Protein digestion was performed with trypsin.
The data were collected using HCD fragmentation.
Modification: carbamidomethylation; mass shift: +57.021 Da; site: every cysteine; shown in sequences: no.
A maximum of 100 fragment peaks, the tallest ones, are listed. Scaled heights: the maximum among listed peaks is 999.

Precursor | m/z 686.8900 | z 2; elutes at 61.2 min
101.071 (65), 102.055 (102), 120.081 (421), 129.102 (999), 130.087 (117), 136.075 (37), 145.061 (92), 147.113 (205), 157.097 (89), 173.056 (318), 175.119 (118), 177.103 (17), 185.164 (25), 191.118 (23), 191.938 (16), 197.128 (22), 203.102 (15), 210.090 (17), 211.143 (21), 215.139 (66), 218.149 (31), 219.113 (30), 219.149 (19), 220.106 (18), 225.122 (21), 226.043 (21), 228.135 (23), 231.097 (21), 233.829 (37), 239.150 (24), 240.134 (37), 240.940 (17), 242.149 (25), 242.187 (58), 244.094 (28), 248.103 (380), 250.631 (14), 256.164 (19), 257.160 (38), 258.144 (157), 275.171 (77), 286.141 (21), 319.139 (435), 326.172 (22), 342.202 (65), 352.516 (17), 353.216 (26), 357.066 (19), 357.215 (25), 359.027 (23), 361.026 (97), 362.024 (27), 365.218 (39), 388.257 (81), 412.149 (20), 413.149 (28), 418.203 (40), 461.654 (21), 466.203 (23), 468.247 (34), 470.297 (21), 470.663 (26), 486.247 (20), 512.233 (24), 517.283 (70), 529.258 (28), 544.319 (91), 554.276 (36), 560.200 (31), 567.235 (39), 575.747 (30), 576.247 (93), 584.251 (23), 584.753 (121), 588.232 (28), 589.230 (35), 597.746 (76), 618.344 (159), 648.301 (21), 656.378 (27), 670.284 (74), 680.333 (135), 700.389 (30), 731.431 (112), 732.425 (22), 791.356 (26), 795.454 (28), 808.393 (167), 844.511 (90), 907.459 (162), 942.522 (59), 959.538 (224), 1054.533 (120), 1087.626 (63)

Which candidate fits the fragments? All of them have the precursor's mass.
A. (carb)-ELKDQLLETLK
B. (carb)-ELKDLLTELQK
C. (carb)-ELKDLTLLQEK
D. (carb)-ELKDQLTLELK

B: (carb)-ELKDLLTELQK.

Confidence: 99%
Fragment matches: Imm-Q at 101.07, Imm-E at 102.06, y1-H2O+ at 129.10, y1-NH3+ at 130.09, a1+ at 145.06, y1+ at 147.11, b1+ at 173.06, y2-H2O+ at 257.16, a2+ at 258.14, y2+ at 275.17, b2+ at 286.14, int. DLL at 342.20, y6-H2O++ at 357.22, y3+ at 388.26, int. LKDL at 470.30, b4-NH3+ at 512.23, b4+ at 529.26, y9++ at 544.32, y5+ at 618.34, y6+ at 731.43, y7+ at 844.51, y8-NH3+ at 942.52, y8+ at 959.54, y9+ at 1087.63